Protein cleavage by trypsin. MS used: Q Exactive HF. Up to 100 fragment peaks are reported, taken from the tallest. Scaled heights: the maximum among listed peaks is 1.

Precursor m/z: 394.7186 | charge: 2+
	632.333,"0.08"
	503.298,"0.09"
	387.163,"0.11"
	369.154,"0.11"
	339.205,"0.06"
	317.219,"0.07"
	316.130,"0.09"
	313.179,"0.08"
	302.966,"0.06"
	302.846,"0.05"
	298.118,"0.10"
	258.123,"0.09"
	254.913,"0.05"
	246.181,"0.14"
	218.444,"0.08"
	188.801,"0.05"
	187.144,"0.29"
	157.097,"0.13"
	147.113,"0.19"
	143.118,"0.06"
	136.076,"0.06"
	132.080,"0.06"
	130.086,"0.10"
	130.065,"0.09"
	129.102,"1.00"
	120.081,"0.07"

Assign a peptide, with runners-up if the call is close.
GVEWAVK
Conf.: 0.99
Alternative assignments: none

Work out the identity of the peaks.
129.102: a2+, 130.086: y1-NH3+, 147.113: y1+, 157.097: b2+, 246.181: y2+, 258.123: internal WA, 298.118: internal EW-H2O, 316.130: internal EW, 317.219: y3+, 369.154: internal EWA-H2O, 387.163: internal EWA, 503.298: y4+

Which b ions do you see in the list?
b2.

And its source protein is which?
Alkaline protease 2 (alp2, P87184, Aspergillus fumigatus), residues 255 to 261 (other genes whose proteins hold it: 3).

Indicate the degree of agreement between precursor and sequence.
m/z (calc) = 394.7187; error = -0.2 ppm.

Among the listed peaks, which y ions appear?
y1, y2, y3 and y4.